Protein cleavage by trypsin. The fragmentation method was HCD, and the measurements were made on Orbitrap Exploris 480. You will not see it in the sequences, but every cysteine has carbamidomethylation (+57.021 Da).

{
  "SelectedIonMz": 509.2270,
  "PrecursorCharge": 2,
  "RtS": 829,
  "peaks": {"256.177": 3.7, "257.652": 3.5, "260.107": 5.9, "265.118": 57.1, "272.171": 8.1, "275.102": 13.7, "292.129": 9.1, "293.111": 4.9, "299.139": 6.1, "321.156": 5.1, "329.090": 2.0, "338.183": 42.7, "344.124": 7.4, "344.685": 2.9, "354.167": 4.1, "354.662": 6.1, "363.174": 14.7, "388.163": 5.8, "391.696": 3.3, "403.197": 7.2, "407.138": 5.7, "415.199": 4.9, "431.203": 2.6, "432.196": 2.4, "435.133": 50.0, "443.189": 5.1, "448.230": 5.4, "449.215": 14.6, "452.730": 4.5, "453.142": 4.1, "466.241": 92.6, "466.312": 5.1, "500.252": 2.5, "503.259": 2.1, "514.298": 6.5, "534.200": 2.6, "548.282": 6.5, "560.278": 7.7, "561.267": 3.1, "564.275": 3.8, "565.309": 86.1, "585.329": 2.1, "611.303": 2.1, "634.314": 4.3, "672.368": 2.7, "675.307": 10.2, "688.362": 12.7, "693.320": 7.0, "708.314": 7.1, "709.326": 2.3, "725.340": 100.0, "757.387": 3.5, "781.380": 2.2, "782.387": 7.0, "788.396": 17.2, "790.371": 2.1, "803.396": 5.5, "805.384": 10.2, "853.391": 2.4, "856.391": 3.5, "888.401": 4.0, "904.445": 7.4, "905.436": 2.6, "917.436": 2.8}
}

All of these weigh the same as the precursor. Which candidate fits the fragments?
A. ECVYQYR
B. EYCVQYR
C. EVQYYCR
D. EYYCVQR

Candidate B.

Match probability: 0.99
What each peak is: 725.340 -> y5, 466.241 -> y3, 565.309 -> y4, 265.118 -> a2, 435.133 -> b3-H2O, 338.183 -> y2, 363.174 -> y5^2, 449.215 -> y3-NH3, 275.102 -> b2-H2O, 292.129 -> int(QY), 708.314 -> y5-NH3, 548.282 -> y4-NH3, 354.662 -> y5-NH3^2, 260.107 -> int(CV), 388.163 -> int(CVQ), 448.230 -> y3-H2O, 321.156 -> y2-NH3, 293.111 -> b2, 453.142 -> b3, 888.401 -> y6, 534.200 -> b4-H2O